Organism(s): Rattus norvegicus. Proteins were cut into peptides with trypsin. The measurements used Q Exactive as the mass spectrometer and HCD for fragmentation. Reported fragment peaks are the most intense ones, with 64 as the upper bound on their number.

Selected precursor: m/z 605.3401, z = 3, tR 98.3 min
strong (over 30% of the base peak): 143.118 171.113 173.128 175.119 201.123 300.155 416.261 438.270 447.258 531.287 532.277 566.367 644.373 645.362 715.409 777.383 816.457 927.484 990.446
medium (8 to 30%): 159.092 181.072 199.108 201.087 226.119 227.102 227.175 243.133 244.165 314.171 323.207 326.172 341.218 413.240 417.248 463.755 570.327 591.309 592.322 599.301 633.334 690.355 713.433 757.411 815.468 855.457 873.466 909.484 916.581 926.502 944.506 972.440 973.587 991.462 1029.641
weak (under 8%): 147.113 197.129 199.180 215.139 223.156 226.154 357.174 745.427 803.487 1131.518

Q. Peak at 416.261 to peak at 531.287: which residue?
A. A residue mass of 115.027, that of aspartate (D), matches the observed gap of 115.026.

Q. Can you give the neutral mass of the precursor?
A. The m/z less the proton mass (1.00728), all multiplied by 3, is 1812.998 Da.

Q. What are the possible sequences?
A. VAELLSSGLQTAIDQIR
Certainty: 99%

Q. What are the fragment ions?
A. 173.128 [int(LS-CO)]; 644.373 [y5]; 816.457 [y7]; 715.409 [y6]; 531.287 [y4]; 927.484 [y8-NH3]; 416.261 [y3]; 300.155 [b3]; 171.113 [b2]; 175.119 [y1]; 143.118 [a2]; 201.123 [int(LS)]; 926.502 [y8-H2O]; 201.087 [int(AE)]; 227.175 [int(LL)]; 463.755 [y8-H2O++]; 314.171 [int(AEL)]; 243.133 [int(EL)]; 413.240 [b4]; 757.411 [b8]; 592.322 [y11-H2O++]; 215.139 [int(EL-CO)]; 357.174 [int(IDQ)]; 199.180 [int(LL-CO)]

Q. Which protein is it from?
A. Serine/threonine-protein kinase (Ulk1, D3ZMG0), residues 913 to 929.

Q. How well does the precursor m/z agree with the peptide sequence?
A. From the calculated m/z, 605.3388, an error of +2.2 ppm follows.